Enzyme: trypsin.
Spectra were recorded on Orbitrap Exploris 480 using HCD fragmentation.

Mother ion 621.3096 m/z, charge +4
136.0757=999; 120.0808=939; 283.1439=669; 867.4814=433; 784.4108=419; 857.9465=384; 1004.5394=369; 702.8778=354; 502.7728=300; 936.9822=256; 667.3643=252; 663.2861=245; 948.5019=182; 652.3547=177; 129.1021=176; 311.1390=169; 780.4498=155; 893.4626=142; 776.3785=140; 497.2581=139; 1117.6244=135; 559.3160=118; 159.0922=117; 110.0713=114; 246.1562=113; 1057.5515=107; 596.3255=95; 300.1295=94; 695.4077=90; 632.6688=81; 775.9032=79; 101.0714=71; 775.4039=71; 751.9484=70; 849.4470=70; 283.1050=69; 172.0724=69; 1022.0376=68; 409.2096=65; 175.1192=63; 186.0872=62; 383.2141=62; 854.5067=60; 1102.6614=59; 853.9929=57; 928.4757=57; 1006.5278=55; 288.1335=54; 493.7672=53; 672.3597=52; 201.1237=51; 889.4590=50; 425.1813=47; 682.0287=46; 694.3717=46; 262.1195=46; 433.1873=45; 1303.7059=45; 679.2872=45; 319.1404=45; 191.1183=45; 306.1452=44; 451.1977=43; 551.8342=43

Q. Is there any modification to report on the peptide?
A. None.

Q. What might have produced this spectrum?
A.
  YFNGQSAFYTWLHSIAVNHAR (high, 99%)

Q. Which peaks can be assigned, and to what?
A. 175.1192 y1, 246.1562 y2, 383.2141 y3, 497.2581 y4, 596.3255 y5, 667.3643 y6, 780.4498 y7, 867.4814 y8, 1004.5394 y9, 502.7728 y9++, 1117.6244 y10, 559.3160 y10++, 1303.7059 y11, 652.3547 y11++, 702.8778 y12++, 784.4108 y13++, 857.9465 y14++, 893.4626 y15++, 936.9822 y16++, 311.1390 b2, 425.1813 b3, 493.7672 y9-H2O++, 694.3717 y12-NH3++, 775.4039 y13-H2O++, 775.9032 y13-NH3++, 679.2872 b6-H2O, 283.1439 a2, 172.0724 int. NG, 186.0872 int. GQ, 201.1237 int. SI, 262.1195 int. FN, 288.1335 int. TW, 300.1295 int. NGQ, 306.1452 int. SAF, 319.1404 int. FNG, 433.1873 int. YTW-H2O, 451.1977 int. YTW, 101.0714 Q immonium, 110.0713 H immonium, 120.0808 F immonium, 136.0757 Y immonium, 159.0922 W immonium

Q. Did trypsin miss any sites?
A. No.

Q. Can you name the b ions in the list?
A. b2 and b3.